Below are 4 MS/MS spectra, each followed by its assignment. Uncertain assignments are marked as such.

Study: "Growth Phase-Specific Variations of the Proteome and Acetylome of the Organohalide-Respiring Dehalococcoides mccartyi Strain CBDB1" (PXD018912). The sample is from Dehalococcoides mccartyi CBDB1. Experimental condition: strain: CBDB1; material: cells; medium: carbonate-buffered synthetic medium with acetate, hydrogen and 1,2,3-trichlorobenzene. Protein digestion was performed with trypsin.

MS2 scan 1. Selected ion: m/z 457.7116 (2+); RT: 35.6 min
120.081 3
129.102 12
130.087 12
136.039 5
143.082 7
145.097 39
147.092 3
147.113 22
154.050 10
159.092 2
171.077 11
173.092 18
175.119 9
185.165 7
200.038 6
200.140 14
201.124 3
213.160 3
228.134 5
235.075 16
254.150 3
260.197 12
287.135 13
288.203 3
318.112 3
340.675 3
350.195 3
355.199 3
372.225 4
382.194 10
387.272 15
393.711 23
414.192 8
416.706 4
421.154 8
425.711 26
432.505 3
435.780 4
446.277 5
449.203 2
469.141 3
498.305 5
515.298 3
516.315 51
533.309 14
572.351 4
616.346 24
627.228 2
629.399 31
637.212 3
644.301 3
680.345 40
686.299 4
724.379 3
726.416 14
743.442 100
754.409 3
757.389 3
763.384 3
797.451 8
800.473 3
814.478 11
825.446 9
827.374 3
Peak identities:
- y(1), 147.113
- y(2), 260.197
- y(3), 446.277
- y(4), 533.309
- y(5), 680.345
- y(5)(2+), 340.675
- y(6), 827.374
- y(6)(2+), 414.192
- b(2), 235.075
- b(4), 469.141
- y(1)-H2O, 129.102
- y(1)-NH3, 130.087
- y(4)-H2O, 515.298
- y(5)-CH4SO, 616.346
- y(6)-CH4SO, 763.384
- y(6)-CH4SO(2+), 382.194
- b(2)-CH4SO, 171.077
- b(3)-CH4SO, 318.112
- b(5)-H2O, 637.212
- prec-CH4SO(2+), 425.711
- M(+15.99)SW internal, 421.154
- imm. W, 159.092
ID: SM(+15.99)M(+15.99)SWLK
Reliability: 0.99
Other possibilities: none
Formula: C39H63N9O12S2; From protein: Ketol-acid reductoisomerase (NADP(+)) (ilvC, Q3ZXI2); Protein's organism: Dehalococcoides mccartyi

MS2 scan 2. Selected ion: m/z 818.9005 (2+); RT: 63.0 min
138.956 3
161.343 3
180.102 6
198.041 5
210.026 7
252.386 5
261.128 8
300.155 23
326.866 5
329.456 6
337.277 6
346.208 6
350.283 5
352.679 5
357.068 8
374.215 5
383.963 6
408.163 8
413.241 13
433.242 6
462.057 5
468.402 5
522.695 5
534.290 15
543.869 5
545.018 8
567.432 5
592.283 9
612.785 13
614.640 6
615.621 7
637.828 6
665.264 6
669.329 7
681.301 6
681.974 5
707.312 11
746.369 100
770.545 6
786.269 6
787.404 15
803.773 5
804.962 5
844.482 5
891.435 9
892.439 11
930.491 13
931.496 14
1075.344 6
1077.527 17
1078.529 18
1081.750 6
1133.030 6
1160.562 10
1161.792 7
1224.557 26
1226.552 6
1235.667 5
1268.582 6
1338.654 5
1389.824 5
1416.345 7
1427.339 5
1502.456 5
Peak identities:
- y(3), 346.208
- y(4), 433.242
- y(5), 534.290
- y(7), 746.369
- y(9), 930.491
- y(10), 1077.527
- y(11), 1224.557
- y(11)(2+), 612.785
- y(12)(2+), 669.329
- b(3), 300.155
- b(4), 413.241
- b(6), 707.312
- b(8), 891.435
- y(11)-CH4SO, 1160.562
- IM(+15.99) internal, 261.128
- IM(+15.99)M(+15.99) internal, 408.163
- y(9) iso1, 931.496
- y(10) iso1, 1078.529
ID: ADIIM(+15.99)M(+15.99)LAPDTSQAK
Reliability: 0.50
Other possibilities: ADLIM(+15.99)M(+15.99)LAPDTSQAK (confidence 0.50)
The sequence fits with Ile and with Leu.

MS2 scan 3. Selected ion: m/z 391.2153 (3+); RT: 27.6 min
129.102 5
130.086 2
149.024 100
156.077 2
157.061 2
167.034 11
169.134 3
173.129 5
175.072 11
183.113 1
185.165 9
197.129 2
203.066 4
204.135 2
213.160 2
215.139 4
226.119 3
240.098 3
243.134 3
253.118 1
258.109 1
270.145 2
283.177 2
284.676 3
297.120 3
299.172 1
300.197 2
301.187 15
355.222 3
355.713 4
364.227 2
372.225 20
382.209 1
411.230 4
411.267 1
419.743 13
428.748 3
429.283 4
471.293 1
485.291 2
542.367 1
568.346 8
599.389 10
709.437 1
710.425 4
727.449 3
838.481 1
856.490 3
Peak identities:
- y(2), 204.135
- y(3), 301.187
- y(4), 429.283
- y(5), 542.367
- y(6), 599.389
- y(6)(2+), 300.197
- y(7), 727.449
- y(7)(2+), 364.227
- y(8), 856.490
- y(8)(2+), 428.748
- y(9)(2+), 485.291
- b(2), 203.066
- y(1)-H2O, 129.102
- y(1)-NH3, 130.086
- y(3)-H2O, 283.177
- y(7)-NH3, 710.425
- y(7)-NH3(2+), 355.713
- y(8)-H2O, 838.481
- y(8)-H2O(2+), 419.743
- a(2), 175.072
- QGL internal, 299.172
ID: DSIEQGLKPGK
Reliability: 0.99
Other possibilities: none
Formula: C50H86N14O18; From protein: Ketol-acid reductoisomerase (NADP(+)) (ilvC, Q3ZXI2); Protein's organism: Dehalococcoides mccartyi

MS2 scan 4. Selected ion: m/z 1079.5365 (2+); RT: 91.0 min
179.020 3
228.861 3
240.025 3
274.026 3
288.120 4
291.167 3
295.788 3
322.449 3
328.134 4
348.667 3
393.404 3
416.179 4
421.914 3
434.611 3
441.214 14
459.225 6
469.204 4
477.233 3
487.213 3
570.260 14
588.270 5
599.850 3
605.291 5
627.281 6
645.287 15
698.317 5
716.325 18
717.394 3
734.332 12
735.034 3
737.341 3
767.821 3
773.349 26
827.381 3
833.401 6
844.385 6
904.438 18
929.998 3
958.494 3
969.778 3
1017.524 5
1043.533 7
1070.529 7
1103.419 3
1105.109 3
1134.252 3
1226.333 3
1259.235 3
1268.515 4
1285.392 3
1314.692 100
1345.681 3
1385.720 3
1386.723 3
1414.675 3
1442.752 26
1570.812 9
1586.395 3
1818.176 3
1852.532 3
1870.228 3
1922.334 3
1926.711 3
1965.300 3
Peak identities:
- y(3), 291.167
- y(5), 477.233
- y(6), 605.291
- y(7), 734.332
- y(8), 833.401
- y(9), 904.438
- y(10), 1017.524
- y(13), 1314.692
- y(14), 1385.720
- y(15), 1442.752
- y(17), 1570.812
- b(4), 459.225
- b(5), 588.270
- b(6), 645.287
- b(7), 716.325
- b(8), 773.349
- b(9), 844.385
- b(4)-H2O, 441.214
- b(5)-H2O, 570.260
- b(6)-H2O, 627.281
- b(7)-H2O, 698.317
- prec-H2O(2+), 1070.529
- TEG internal, 288.120
- y(14) iso1, 1386.723
ID: (-17.03)-QVFTEGAGAPSLIAVEQDASGK
Reliability: 0.99
Other possibilities: none
Formula: C94H148N24O34; From protein: Ketol-acid reductoisomerase (NADP(+)) (ilvC, Q3ZXI2); Protein's organism: Dehalococcoides mccartyi